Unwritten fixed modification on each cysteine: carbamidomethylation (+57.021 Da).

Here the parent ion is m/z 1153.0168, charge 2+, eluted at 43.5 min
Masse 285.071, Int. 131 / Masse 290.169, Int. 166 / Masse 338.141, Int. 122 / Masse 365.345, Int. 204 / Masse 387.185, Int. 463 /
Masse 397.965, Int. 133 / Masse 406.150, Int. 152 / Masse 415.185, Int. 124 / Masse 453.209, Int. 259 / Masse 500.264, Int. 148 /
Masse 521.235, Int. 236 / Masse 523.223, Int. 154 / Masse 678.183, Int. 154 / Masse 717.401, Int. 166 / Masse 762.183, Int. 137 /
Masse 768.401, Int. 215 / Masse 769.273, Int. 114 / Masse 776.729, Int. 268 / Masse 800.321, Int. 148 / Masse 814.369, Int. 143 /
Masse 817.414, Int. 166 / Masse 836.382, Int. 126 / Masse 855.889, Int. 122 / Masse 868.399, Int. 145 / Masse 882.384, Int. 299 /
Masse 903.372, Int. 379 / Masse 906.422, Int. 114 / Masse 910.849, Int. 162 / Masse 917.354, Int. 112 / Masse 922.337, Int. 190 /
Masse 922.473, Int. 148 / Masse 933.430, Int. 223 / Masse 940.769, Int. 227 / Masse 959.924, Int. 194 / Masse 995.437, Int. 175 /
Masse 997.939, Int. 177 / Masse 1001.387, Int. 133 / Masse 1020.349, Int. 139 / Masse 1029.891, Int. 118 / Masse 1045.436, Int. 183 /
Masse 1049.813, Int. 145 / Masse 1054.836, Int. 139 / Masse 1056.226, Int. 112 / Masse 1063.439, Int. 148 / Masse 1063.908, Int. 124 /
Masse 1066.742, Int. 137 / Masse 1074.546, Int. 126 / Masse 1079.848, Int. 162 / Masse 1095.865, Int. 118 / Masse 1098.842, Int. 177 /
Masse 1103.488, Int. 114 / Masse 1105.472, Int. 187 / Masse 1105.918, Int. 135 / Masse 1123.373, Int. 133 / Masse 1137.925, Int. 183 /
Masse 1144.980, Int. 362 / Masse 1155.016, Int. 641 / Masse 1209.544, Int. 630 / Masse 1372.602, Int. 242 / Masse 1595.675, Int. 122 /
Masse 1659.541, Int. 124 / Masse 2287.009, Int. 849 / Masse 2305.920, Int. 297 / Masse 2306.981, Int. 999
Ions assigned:
453.209 y3
882.384 y8
1209.544 y11
1372.602 y12
903.372 y16^2
959.924 y17^2
995.437 y18^2
387.185 b4
500.264 b5
933.430 b9
1595.675 b15
Possible identities:
#1 DSLAIFGNDYPTEDGTGVRDY (confidence 0.80)
#2 something unlisted (confidence 0.20)
Measured neutral mass: 2304.019 Da

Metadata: Species listed for the study: Saccharomyces cerevisiae and Escherichia coli str. K-12 substr. W3110. The study develops a workflow to enrich newly synthesised proteins labelled by BONCAT (azidohomoalanine) using click chemistry and streptavidin affinity capture for metaproteomics. It was tested on a mixture of AHA-labelled E. coli shifted from glucose to lactose and unlabelled yeast. It was then applied to a laboratory biogas reactor community shifted from glucose to ethanol. Sample conditions: extract: newly synthesised protein eluate (amino acid-blocked streptavidin beads). Digested with trypsin. Instrument | Bruker Daltonics timsTOF series.